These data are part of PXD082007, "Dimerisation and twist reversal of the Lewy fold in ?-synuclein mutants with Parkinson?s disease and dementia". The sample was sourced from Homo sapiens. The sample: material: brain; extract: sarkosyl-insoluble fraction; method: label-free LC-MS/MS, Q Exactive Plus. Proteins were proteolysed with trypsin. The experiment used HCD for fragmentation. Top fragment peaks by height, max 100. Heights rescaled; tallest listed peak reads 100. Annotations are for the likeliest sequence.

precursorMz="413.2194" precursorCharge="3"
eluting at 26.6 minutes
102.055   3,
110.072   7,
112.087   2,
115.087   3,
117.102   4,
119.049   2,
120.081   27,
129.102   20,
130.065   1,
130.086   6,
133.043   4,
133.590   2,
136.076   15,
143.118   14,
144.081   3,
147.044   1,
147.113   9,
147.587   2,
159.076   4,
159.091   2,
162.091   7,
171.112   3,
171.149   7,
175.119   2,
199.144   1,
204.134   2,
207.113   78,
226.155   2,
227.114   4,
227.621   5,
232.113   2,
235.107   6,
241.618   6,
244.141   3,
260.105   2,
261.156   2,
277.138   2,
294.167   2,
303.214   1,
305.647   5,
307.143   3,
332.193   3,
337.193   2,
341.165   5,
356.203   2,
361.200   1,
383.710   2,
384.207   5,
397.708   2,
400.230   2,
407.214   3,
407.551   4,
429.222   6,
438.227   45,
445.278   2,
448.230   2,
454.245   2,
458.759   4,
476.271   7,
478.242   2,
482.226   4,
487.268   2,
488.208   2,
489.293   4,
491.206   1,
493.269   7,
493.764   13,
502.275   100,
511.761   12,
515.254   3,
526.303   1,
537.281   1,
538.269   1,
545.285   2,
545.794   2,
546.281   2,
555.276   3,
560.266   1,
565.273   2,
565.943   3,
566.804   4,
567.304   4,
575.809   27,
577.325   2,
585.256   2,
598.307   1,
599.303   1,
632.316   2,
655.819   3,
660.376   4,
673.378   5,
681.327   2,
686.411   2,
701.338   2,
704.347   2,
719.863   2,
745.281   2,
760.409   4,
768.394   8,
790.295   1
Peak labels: {"immonium R-NH3": 112.087, "immonium F": 120.081, "y1-H2O": 129.102, "y1-NH3": 130.086, "y1": 147.113, "immonium W": 159.091, "a2": 207.113, "b2": 235.107, "int(SR)": 244.141, "y2": 303.214, "y5++": 337.193, "y9+++": 384.207, "prec-H2O+++": 407.214, "prec-H2O+++ isotope": 407.551, "y7++": 458.759, "b4": 478.242, "y3": 489.293, "y8-H2O++": 493.269, "y8-NH3++": 493.764, "y8++": 502.275, "a5": 537.281, "b5": 565.273, "y9-H2O++": 566.804, "y9-H2O++ isotope": 567.304, "y9++": 575.809, "y5": 673.378, "y6": 760.409}
ID: SFSRSPSWRK - 0.99
Chemical formula: C55H84N18O15; Calculated monoisotopic mass: 1236.6364 Da; Mass error: +0.0 ppm; Measured neutral mass: 1236.636 Da